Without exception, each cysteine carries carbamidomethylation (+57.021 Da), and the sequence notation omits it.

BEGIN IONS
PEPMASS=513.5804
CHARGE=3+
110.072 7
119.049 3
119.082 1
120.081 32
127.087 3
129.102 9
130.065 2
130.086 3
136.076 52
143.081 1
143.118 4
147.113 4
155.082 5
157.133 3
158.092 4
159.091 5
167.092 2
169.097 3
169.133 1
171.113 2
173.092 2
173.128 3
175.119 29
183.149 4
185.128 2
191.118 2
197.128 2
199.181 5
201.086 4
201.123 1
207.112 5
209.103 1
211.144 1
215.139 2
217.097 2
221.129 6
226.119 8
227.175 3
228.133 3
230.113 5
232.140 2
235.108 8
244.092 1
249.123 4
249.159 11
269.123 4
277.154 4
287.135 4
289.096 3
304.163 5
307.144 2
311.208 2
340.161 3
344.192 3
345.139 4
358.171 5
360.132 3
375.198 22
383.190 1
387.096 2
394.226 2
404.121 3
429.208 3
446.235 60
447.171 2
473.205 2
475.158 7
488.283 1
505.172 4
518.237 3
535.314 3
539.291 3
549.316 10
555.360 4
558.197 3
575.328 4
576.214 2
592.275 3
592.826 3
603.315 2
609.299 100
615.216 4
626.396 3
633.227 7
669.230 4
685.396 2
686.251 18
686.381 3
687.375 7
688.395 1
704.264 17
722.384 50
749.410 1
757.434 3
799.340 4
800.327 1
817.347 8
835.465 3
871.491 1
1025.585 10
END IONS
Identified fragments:
175.12	y_1
304.16	y_2
375.20	y_3
446.24	y_4
609.30	y_5
722.38	y_6
835.47	y_7
230.11	b_2
345.14	b_3
505.17	b_4
576.21	b_5
633.23	b_6
704.26	b_7
817.35	b_8
158.09	y_1-17
287.14	y_2-17
358.17	y_3-17
429.21	y_4-17
592.28	y_5-17
558.20	b_5-18
615.22	b_6-18
686.25	b_7-18
799.34	b_8-18
800.33	b_8-17
143.08	int AA
157.13	int AI-28
173.09	int AE-28
185.13	int AI
199.18	int IL-28
201.09	int AE
207.11	int YA-28
227.18	int IL
235.11	int YA
244.09	int QD
249.16	int LY-28
277.15	int LY
289.10	int CAG
360.13	int CAGA
404.12	int QDC
475.16	int QDCA
136.08	imm. Y
Putative peptide: TQDCAGAILYAAER
Probability correct: 99%
Mods: only the fixed ones | Calculated monoisotopic mass: 1537.7195 Da | Mass error: -0.1 ppm | Explained intensity: 68% | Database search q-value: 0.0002 | Observed mass: 1537.719 Da | Residues whose order the peaks leave open: T1-Q2

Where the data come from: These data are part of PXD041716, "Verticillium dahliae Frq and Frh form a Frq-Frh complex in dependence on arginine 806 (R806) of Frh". Species: Verticillium dahliae JR2. The study tests whether the clock proteins Frq and Frh of the plant pathogenic fungus Verticillium dahliae form a complex, and whether this depends on arginine 806 of Frh. GFP pull-downs from strains expressing Frh-GFP or Frh(R806H)-GFP were compared with a wild-type control carrying free GFP, in three biological replicates. Experimental condition: strain: JR2; material: mycelium; medium: simulated xylem medium; time: 2 days; extract: GFP pull-down eluate. enzyme=trypsin. Instrument = Q Exactive HF. Multiply charged fragments may be listed at their singly charged m/z, since the data were charge-deconvoluted.